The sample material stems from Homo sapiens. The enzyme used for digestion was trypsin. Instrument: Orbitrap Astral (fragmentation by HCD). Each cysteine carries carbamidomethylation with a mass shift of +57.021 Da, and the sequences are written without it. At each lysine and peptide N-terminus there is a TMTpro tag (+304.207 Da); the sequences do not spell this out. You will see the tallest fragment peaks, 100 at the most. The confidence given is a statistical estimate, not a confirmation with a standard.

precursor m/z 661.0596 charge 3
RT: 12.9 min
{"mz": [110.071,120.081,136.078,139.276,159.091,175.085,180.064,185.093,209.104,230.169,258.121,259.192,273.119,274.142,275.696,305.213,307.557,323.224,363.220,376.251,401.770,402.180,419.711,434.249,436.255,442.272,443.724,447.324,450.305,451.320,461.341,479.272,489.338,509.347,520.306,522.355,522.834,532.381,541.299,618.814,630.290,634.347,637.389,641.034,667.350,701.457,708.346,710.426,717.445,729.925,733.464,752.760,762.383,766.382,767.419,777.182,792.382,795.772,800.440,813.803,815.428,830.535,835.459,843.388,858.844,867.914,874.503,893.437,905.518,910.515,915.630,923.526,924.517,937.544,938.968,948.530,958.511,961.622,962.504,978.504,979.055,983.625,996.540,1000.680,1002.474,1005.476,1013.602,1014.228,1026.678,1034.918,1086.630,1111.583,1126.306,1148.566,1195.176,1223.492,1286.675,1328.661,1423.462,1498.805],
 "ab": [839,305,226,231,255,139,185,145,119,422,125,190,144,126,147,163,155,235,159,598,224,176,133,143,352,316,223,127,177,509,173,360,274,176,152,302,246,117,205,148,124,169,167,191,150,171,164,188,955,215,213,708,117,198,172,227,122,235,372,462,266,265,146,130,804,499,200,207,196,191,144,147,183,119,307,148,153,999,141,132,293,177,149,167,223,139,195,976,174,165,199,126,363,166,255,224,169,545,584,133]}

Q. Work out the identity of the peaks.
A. y1 at 451.320; y2 at 522.355; y3 at 637.389; y4 at 800.440; b1 at 376.251; b2 at 489.338; b4 at 717.445; b5 at 830.535; a2 at 461.341; imm H at 110.071; imm Y at 136.078; intact tag at 305.213

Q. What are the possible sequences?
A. AIIDILTHYDAK - very strong, 99%

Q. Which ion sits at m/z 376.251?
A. m/z 376.251 represents b1, namely the first residue (A), charge 1+.

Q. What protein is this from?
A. Phosphatidylinositol 5-phosphate 4-kinase type-2 alpha (PIP4K2A, P48426), residues 356 to 367.

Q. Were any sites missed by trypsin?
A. No.

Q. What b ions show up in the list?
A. b1, b2, b4 and b5.